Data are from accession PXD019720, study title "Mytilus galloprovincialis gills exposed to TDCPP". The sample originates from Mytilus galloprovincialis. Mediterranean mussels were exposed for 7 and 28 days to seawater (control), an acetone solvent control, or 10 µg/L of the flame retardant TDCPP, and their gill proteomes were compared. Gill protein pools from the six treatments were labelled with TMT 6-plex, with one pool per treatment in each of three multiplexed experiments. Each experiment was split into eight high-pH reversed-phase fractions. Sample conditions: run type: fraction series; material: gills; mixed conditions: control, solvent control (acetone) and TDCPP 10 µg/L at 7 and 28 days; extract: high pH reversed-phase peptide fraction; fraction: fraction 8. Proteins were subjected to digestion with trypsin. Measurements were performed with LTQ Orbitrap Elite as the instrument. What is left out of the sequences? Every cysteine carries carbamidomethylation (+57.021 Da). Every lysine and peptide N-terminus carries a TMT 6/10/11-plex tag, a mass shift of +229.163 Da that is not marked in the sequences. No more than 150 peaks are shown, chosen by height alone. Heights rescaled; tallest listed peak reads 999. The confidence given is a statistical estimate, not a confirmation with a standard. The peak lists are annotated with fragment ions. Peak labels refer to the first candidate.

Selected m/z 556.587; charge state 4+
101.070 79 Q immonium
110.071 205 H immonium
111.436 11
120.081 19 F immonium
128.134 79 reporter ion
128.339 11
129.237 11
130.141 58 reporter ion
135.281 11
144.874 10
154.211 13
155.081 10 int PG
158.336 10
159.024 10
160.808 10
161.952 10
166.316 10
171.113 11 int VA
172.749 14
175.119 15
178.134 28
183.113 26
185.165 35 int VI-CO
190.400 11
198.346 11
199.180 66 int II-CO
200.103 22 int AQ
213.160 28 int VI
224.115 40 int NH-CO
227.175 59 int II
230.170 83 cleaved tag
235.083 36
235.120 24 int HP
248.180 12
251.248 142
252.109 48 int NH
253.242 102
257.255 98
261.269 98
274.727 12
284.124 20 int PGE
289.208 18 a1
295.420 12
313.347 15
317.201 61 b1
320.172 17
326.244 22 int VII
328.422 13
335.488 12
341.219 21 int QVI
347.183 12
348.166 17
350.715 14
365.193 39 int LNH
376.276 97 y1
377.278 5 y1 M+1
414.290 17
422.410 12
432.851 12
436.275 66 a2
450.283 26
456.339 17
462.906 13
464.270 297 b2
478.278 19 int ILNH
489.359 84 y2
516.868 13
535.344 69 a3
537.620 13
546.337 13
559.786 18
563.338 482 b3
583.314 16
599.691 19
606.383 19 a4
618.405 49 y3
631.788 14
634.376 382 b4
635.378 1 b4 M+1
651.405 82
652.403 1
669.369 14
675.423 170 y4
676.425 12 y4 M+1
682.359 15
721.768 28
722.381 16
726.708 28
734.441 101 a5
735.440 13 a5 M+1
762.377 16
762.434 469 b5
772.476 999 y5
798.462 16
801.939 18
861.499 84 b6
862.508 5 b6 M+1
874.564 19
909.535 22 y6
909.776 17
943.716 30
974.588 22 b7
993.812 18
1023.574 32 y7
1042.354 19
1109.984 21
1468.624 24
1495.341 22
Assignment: SFVAQVIILNHPGEIK
P(correct): 0.99
Not ruled out: none
Mods: only the fixed ones
Elemental formula: C98[13C]8H173N23[15N]2O26
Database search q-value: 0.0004
Source protein: Elongation factor 1-alpha (EF1-alpha, Q6BD10)
Residues: 339-354
Organism: Mytilus galloprovincialis
Neutral mass: 2222.319 Da